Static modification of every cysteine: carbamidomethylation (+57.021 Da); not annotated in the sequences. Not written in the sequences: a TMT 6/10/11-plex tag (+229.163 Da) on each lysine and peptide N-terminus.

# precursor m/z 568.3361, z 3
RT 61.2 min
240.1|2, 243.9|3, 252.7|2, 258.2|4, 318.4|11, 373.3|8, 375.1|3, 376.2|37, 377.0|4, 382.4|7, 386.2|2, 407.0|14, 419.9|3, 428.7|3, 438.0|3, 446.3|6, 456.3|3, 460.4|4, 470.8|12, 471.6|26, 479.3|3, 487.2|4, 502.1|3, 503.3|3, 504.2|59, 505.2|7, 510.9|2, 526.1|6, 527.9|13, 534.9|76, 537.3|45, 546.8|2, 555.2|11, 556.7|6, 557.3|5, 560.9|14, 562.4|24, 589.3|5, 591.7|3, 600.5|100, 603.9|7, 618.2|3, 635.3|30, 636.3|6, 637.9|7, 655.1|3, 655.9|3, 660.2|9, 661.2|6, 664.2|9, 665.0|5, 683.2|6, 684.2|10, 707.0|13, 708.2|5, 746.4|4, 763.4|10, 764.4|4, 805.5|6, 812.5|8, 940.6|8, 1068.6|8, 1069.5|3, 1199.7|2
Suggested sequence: LLVQEQQMQK
Confidence: 0.99
Modifications: only the fixed ones
Molecular formula: C69[13C]8H133N17[15N]2O21S
Theoretical neutral mass: 1701.9853 Da
Precursor mass error: +0.7 ppm
Explained intensity: 69%
Precursor neutral mass: 1701.986 Da
Assignments:
y2^2: 252.7
y3^2: 318.4
y1: 376.2
b5^2: 407.0
y5^2: 446.3
b2: 456.3
b6^2: 470.8
y2: 504.2
y2+i: 505.2
y6^2: 510.9
b7^2: 534.9
b3-H2O: 537.3
b3: 555.2
precursor-H2O^3: 562.4
b8^2: 600.5
y3: 635.3
y3+i: 636.3
b9^2: 664.2
y4-NH3: 746.4
y4: 763.4
y4+i: 764.4
b5: 812.5
b6: 940.6
b7: 1068.6
b7+i: 1069.5
b8: 1199.7

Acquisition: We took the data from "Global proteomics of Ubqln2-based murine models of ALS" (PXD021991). Organisms in this study: Homo sapiens and Mus musculus. The sample: material: hippocampus; tmt channels: Ubqln2 knockout and wild type littermates mixed; method: TMT10-plex SPS-MS3, Orbitrap Fusion; fraction: 1. Cleavage enzyme: trypsin. Precursors were fragmented using CID. Fragment masses are of low resolution, good to about 0.5 m/z.